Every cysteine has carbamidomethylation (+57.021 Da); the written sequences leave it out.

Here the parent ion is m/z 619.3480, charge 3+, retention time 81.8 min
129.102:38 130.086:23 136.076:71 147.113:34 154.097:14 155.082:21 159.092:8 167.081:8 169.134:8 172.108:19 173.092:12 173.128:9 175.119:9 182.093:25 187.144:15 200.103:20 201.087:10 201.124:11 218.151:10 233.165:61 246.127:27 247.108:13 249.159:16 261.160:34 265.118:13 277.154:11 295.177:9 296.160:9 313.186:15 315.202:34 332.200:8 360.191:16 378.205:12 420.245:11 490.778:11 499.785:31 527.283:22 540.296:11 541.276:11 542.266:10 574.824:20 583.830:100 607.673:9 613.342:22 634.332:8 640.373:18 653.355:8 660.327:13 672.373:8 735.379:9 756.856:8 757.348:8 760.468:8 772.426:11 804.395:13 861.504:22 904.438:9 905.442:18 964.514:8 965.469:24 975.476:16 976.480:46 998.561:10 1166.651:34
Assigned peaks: y1 = 147.11 | y4 = 420.25 | y8 = 861.50 | y9 = 998.56 | y9²⁺ = 499.79 | y11 = 1166.65 | y11²⁺ = 583.83 | y12²⁺ = 640.37 | y14²⁺ = 772.43 | b2 = 200.10 | b3 = 313.19 | y1-H2O = 129.10 | y1-NH3 = 130.09 | y3-H2O = 315.20 | y9-H2O²⁺ = 490.78 | y11-H2O²⁺ = 574.82 | b2-H2O = 182.09 | b3-H2O = 295.18 | b3-NH3 = 296.16 | b6-H2O = 672.37 | b12-H2O²⁺ = 653.36 | a2 = 172.11 | parent-H2O³⁺ = 613.34 | int(IS-CO) = 173.13 | int(IS) = 201.12 | int(YT-H2O) = 247.11 | int(IY-CO) = 249.16 | int(YT) = 265.12 | int(IY) = 277.15 | int(IYT-H2O) = 360.19 | int(IYT) = 378.21 | int(PAHTNL) = 634.33 | imm Y = 136.08
Best candidate: QAIYTIPAHTNLISSVK
Probability correct: 0.99
Modifications: none
Protein: Pre-mRNA processing factor 4 (PRP4)-like domain-containing protein (NEMVEDRAFT_v1g241701, A7RZ49)
Taxon: Nematostella vectensis

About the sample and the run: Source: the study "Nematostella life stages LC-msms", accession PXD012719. Species sampled: Nematostella vectensis. The protein sample was treated with trypsin for digestion. Fragment spectra were generated by HCD and measured on Q Exactive.